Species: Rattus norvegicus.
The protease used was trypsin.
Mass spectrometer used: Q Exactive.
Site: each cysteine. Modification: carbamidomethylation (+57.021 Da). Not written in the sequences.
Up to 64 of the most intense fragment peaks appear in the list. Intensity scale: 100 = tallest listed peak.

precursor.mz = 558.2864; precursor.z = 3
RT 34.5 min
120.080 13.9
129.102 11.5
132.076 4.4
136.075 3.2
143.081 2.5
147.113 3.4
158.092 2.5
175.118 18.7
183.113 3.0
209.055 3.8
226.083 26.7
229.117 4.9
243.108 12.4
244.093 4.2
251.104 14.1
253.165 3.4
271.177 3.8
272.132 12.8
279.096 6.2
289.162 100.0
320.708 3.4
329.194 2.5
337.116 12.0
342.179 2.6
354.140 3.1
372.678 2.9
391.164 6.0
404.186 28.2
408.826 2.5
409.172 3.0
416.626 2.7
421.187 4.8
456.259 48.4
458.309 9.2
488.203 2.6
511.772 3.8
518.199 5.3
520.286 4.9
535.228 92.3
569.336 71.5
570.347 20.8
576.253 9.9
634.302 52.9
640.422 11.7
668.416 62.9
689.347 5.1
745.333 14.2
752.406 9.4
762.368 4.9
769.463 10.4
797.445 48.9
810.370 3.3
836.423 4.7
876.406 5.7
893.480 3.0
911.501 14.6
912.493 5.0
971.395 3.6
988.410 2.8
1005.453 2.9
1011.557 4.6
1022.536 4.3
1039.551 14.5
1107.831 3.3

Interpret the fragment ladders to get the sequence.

A neutral mass of 1671.837 Da follows from the precursor at m/z 558.2864 with charge 3+.

Series: y; read from: C-terminus; start: water plus a proton (19.018):
y1 175.118: +156.100 = R
y2 289.162: +114.044 = N
y3 404.186: +115.024 = D
y4 535.228: +131.042 = M
y5 634.302: +99.074 = V
y6 762.368: +128.066 = Q
y7 876.406: +114.038 = N
y8 1005.453: +129.047 = E
MH+ - last y ion: 667.39 = an unresolved gap

b series, reading in from the N-terminus, initial value a proton (1.007):
b ion 456.259: +455.252 = an unresolved gap
b ion 569.336: +113.077 = L/I
b ion 668.416: +99.080 = V
b ion 797.445: +129.029 = E
b ion 911.501: +114.056 = N
b ion 1039.551: +128.050 = Q

These steps get as far as [455.252 Da]LVENQVMDNR, leaving the gaps open. Any L could be I.

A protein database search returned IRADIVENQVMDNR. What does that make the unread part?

Gap 455.252 -> IRAD (455.249)
Whole peptide: calculated 1671.836 Da, measured 1671.837.

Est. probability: 0.99
Peak identities: y1-NH3+ (158.092), y1+ (175.118), int EN-H2O (226.083), int DI (229.117), int NQ (243.108), int EN (244.093), b2-NH3+ (253.165), y2-NH3+ (272.132), y2+ (289.162), int NQV (342.179), y6-H2O++ (372.678), y3+ (404.186), b4+ (456.259), b9-NH3++ (511.772), y4-NH3+ (518.199), b9++ (520.286), y4+ (535.228), b5+ (569.336), y5+ (634.302), b6+ (668.416), y6-NH3+ (745.333), y6+ (762.368), a7+ (769.463), b7+ (797.445), y7+ (876.406), b8-H2O+ (893.480), b8+ (911.501), y8-NH3+ (988.410), y8+ (1005.453), a9+ (1011.557), b9-NH3+ (1022.536), b9+ (1039.551)